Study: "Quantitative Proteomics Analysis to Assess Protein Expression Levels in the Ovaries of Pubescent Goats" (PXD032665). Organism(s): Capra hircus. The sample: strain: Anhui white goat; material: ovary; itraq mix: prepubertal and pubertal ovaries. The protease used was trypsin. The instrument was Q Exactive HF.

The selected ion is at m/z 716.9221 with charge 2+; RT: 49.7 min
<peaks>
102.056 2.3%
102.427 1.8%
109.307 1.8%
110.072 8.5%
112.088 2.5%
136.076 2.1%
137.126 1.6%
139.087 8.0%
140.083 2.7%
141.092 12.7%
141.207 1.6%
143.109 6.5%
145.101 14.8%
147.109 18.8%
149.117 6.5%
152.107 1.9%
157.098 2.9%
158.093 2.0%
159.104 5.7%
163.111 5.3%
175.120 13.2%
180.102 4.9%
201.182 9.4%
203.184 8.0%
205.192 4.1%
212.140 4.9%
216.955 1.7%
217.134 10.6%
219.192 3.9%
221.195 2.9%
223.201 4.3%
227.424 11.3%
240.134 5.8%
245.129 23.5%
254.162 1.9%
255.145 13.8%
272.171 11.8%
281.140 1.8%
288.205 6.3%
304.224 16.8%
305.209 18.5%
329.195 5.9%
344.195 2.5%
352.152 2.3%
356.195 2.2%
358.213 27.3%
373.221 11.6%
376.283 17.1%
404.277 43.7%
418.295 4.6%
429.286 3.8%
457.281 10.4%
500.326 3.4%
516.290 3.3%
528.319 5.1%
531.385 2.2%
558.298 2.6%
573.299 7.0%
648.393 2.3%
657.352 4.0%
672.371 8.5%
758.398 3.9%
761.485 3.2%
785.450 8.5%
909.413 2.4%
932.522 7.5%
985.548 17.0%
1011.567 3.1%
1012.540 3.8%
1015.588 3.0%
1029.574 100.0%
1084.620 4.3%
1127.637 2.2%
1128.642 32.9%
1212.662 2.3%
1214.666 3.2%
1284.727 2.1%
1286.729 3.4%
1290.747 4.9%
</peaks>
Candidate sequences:
#1 [+304.2054]-VPFLVAETPR, 99%
Mods: an iTRAQ 8-plex tag on the N-terminus; Calculated monoisotopic mass: 1431.8393 Da; Bond coverage: 8 of 9; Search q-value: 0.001; Precursor neutral mass: 1431.830 Da; Order not shown by the fragments: A6-E7
Fragment ions: y1 175.12, y2 272.17, y3 373.22, y5 573.30, y6 672.37, y7 785.45, y8 932.52, y9 1029.57, b1 404.28, b3 648.39, b4 761.49, y1-NH3 158.09, y2-H2O 254.16, y2-NH3 255.15, y3-NH3 356.20, y9-H2O 1011.57, y9-NH3 1012.54, a1 376.28, PFL internal 358.21, PFLV internal 457.28, PFLVA internal 528.32, Imm-E 102.06, Imm-R-NH3 112.09